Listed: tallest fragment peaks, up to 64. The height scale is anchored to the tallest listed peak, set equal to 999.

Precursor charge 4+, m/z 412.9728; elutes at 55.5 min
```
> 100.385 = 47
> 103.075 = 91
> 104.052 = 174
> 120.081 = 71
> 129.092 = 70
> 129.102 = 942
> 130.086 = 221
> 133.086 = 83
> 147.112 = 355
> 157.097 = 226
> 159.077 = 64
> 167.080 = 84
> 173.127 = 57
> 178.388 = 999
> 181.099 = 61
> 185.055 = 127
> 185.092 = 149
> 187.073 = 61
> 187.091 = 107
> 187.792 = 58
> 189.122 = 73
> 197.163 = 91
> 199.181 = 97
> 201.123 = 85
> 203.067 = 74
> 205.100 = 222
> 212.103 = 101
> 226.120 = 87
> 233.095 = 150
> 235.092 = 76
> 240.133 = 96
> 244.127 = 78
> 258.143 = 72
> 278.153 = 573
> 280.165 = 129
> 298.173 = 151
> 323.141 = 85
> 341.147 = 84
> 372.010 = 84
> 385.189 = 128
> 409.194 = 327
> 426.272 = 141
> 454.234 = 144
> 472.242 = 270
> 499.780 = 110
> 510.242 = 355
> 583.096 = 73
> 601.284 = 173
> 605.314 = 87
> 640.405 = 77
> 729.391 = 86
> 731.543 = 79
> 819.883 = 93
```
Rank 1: DDKIEKPSLLTMMK (secure, 99%)
Monoisotopic mass: 1647.8576 Da | Bond coverage: 6 of 13 | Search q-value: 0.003 | From protein: Protein S100-A7 (S100A7, P31151) | Protein's organism: Homo sapiens | Measured neutral mass: 1647.862 Da | Order not shown by the fragments: D1-I4, K6-L10
Peak assignments:
m/z 104.052: imm M
m/z 129.102: y1-18
m/z 130.086: y1-17
m/z 147.112: y1
m/z 203.067: a2
m/z 205.100: y3^2
m/z 278.153: y2
m/z 341.147: b3-18
m/z 409.194: y3
m/z 426.272: internal KPSL
m/z 454.234: b4-18
m/z 472.242: b4
m/z 510.242: y4
m/z 601.284: b5
m/z 605.314: y5-18

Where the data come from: Sampled organism(s): Homo sapiens. Experimental condition: material: facial skin (microdermabrasion sample). The digesting enzyme was trypsin. Fragmentation: HCD; instrument: Orbitrap Fusion Lumos.